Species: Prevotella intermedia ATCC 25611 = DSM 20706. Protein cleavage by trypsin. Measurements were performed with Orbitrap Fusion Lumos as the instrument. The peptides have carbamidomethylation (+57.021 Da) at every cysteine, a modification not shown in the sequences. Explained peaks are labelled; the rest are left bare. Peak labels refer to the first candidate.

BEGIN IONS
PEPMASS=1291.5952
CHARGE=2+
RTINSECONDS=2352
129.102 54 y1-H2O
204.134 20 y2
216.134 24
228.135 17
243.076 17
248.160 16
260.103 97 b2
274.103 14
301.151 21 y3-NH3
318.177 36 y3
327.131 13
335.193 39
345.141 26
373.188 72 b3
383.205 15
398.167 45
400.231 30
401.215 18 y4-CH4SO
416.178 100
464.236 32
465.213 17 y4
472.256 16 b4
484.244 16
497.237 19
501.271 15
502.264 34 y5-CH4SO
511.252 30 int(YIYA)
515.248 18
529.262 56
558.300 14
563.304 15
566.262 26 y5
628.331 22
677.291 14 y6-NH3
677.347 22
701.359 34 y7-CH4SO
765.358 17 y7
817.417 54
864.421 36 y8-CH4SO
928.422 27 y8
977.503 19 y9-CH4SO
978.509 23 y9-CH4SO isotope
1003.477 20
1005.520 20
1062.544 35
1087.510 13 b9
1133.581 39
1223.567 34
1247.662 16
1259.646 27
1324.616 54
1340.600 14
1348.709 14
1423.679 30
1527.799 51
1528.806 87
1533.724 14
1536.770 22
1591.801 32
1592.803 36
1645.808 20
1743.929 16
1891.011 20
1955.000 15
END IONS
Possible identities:
1. GW[Oxidation]LVQDDKEQYYIYAQTM[Oxidation]NGK [75%]